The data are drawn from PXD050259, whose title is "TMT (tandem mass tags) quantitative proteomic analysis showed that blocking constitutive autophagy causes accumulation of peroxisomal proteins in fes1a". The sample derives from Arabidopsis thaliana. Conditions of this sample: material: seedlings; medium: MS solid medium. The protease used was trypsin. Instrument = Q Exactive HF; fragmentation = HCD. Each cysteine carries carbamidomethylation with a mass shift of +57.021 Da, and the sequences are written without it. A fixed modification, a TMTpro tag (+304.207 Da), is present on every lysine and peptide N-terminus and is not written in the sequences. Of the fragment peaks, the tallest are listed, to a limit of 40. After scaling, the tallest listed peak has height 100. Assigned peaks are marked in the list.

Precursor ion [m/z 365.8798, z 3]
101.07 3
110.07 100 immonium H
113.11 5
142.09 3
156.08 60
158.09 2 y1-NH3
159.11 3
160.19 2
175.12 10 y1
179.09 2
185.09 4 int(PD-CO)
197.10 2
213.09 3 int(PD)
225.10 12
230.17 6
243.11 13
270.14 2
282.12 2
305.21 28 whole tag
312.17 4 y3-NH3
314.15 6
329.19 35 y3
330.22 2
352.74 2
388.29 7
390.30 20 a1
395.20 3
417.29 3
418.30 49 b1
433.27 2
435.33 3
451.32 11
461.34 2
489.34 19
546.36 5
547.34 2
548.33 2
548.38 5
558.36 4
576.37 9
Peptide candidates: {"LHPDPGR": "80%", "anything else": "20%"}
Precursor neutral mass: 1094.618 Da